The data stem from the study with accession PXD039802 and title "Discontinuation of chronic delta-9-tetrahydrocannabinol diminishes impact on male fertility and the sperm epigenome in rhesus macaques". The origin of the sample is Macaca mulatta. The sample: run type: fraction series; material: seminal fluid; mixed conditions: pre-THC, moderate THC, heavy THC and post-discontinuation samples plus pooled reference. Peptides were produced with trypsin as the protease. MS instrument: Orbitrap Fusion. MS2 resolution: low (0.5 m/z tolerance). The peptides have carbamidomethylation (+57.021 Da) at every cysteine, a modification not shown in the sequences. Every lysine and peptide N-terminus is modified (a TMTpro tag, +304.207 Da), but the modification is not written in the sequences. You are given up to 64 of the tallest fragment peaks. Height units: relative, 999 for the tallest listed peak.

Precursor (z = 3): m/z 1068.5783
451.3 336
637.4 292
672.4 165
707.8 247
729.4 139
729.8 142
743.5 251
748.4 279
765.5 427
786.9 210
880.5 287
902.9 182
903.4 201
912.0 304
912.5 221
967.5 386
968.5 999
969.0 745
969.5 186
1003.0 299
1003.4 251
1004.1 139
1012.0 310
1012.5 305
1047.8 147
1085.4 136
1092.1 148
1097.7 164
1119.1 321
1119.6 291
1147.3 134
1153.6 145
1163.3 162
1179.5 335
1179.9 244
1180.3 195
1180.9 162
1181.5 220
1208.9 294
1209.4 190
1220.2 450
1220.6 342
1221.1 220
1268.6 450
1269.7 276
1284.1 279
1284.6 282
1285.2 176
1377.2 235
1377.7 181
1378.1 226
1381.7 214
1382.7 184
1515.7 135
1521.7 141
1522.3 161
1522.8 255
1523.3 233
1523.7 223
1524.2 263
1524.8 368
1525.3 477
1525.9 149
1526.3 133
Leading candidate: QSNNKYAASSYLSLTSDQWK
Reliability: firm, 99%
Calculated mass: 3202.7080 Da
Mass error: +1.6 ppm
Intensity explained: 47%
Backbone bonds with an ion: 13 of 19
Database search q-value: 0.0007
Neutral mass: 3202.713 Da
Stretches of unproven order: Q1-N4, K5-Y6, S10-Y11, L14-T15
Assigned peaks: 968.5 -> b12++ | 1268.6 -> y8 | 1220.2 -> b17++ | 765.5 -> y3 | 967.5 -> y5 | 451.3 -> y1 | 1119.1 -> b15++ | 1012.0 -> b13++ | 912.0 -> b11++ | 1003.0 -> b13-H2O++ | 637.4 -> y2 | 880.5 -> y4 | 1284.6 -> b18++ | 748.4 -> b4 | 1269.7 -> y8 isotope | 743.5 -> b8++ | 707.8 -> b7++ | 1377.2 -> b19++ or y19-H2O++ | 1181.5 -> y7 | 1381.7 -> y9 | 786.9 -> b9++ | 1382.7 -> y9 isotope | 902.9 -> b11-H2O++ | 672.4 -> b6++ | 1153.6 -> b16-H2O++